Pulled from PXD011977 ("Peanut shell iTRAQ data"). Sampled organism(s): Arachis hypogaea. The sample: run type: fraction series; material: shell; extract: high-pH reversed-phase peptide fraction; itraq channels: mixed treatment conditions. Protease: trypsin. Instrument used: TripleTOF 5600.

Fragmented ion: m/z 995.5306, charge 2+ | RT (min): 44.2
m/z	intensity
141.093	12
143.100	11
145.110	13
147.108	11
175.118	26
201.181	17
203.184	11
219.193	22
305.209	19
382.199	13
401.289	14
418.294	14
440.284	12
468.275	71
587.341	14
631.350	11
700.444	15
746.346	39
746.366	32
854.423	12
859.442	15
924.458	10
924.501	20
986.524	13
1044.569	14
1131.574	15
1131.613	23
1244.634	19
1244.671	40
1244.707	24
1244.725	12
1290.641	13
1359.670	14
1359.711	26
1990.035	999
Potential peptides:
1) (+304.21)-YYDLSSQEIGELIR [99%]
Modifications: an iTRAQ 8-plex tag on the N-terminus
Molecular formula: C82[13C]7H140N21[15N]O29
Calculated mass: 1989.0362 Da
Error: +5.3 ppm
Share of listed intensity explained: 81%
Backbone bonds with an ion: 9 of 13
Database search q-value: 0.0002
Matched peaks: 175.118 -> y1 | 401.289 -> y3 | 587.341 -> y5 | 700.444 -> y6 | 1044.569 -> y9 | 1131.613 -> y10 | 1244.671 -> y11 | 1359.711 -> y12 | 468.275 -> b1 | 631.350 -> b2 | 746.366 -> b3 | 859.442 -> b4 | 440.284 -> a1 | 986.524 -> prec-H2O²⁺ | 1990.035 -> prec